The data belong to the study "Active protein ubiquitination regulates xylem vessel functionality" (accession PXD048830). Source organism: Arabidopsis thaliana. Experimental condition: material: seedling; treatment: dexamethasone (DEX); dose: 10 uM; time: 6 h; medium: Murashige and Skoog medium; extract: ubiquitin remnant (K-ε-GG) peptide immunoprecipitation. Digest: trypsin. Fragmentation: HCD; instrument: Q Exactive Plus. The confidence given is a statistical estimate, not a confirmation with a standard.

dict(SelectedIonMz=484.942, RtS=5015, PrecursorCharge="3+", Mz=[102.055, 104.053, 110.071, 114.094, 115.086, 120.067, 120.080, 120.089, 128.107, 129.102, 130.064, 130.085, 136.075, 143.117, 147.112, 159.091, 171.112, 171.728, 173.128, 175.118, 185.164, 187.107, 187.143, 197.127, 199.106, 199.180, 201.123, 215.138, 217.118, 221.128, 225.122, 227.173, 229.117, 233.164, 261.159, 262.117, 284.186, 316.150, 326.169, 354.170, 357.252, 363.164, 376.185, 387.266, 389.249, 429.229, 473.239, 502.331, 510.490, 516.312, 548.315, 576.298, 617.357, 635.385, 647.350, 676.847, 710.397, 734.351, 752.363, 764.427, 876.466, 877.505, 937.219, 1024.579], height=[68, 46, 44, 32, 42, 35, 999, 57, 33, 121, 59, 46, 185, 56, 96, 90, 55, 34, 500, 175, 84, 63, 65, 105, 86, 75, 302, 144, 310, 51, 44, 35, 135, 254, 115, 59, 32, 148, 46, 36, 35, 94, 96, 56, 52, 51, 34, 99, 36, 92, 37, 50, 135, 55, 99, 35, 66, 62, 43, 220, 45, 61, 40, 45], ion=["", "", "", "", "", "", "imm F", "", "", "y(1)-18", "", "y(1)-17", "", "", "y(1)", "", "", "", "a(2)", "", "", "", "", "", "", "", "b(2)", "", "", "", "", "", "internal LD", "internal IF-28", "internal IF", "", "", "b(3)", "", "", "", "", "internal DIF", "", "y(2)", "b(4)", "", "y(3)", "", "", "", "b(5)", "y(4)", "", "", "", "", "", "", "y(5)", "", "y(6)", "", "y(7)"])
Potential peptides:
1) SLDIFIFDLK(+114.04)K [secure]
Modifications: a diglycine remnant of ubiquitin on K10 | Chemical formula: C69H109N15O19 | Observed mass: 1451.804 Da